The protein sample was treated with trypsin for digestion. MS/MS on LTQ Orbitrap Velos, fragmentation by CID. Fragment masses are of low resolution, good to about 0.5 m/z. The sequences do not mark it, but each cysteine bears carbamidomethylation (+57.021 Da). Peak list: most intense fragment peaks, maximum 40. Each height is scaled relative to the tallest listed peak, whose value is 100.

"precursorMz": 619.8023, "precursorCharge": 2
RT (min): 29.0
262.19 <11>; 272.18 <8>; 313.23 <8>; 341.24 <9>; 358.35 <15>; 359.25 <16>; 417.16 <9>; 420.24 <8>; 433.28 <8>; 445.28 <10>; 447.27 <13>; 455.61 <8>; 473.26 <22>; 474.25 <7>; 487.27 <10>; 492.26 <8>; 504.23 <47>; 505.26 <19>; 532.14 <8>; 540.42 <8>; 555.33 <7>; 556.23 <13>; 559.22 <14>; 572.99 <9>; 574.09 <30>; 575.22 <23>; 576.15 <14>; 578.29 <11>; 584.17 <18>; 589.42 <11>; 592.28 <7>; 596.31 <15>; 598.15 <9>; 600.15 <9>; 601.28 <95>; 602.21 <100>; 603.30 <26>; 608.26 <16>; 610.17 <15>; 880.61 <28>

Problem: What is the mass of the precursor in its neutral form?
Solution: (m/z − 1.00728) × 2 = 1237.590 Da.

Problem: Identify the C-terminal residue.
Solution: Arginine, R.

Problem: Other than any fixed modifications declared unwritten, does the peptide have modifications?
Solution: No reportable modification.

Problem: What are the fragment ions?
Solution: {"y_2": 262.19, "y_4": 420.24, "y_6": 608.26, "b_4": 359.25, "b_5": 473.26, "y_5-17": 504.23, "b_4-18": 341.24, "a_5": 445.28, "b_5 13C": 474.25, "y_5-17 13C": 505.26}

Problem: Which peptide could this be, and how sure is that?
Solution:
  SATVNSASTSASR, probability 99%

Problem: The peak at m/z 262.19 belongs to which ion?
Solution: What appears at m/z 262.19 is y_2, namely the last 2 residues (SR), charge 1+.

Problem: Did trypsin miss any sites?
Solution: None were missed.